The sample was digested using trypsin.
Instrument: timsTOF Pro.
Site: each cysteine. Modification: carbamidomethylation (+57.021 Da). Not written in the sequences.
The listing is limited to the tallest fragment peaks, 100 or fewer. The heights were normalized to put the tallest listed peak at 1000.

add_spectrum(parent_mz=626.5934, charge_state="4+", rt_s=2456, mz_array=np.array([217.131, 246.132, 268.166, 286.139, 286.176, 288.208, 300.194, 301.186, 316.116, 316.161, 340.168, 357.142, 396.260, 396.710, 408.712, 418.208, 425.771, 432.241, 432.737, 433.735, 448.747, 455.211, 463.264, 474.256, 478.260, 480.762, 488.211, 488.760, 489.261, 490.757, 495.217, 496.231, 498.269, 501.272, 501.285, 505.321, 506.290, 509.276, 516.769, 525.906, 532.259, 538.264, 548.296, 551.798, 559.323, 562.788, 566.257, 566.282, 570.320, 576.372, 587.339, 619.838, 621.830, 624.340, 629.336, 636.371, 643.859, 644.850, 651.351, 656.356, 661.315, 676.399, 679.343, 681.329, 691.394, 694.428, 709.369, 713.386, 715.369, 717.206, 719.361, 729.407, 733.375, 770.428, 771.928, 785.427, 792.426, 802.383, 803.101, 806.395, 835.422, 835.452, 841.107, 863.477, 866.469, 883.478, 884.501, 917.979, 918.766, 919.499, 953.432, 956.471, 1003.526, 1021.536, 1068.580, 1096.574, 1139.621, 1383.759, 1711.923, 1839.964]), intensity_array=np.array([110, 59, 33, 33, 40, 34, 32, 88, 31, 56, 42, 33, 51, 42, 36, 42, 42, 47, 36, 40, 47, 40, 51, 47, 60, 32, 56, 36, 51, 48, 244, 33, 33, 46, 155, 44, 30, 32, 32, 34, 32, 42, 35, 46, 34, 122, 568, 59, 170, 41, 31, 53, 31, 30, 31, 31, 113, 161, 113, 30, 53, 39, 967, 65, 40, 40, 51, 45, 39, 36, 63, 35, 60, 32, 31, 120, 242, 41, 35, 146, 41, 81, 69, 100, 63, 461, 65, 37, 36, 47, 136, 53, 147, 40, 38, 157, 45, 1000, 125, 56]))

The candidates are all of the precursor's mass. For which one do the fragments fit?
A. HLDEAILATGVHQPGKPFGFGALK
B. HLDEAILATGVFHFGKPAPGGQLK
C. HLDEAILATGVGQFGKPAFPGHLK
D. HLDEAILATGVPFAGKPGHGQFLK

It's D: HLDEAILATGVPFAGKPGHGQFLK. The matched b and y ions number 15 for A, 13 for B, 13 for C and 21 for D.

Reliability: near certain, 99%
Fragment annotation: y4(2+) at 268.17, internal-LAT at 286.18, internal-DEA at 316.12, b6(2+) at 340.17, b7(2+) at 396.71, b8(2+) at 432.24, y8-17(2+) at 433.74, b4 at 495.22, internal-PFAGK at 501.29, y9(2+) at 506.29, a5 at 538.26, b11-18(2+) at 551.80, b5 at 566.26, y11(2+) at 570.32, y12(2+) at 643.86, a6 at 651.35, b6 at 679.34, b14-18(2+) at 709.37, y21(3+) at 713.39, y6 at 729.41, y15(2+) at 770.43, b7 at 792.43, b8 at 863.48, y8 at 883.48, b10-18 at 1003.53, b10 at 1021.54, y10 at 1068.58, y11 at 1139.62, y13 at 1383.76, y17 at 1711.92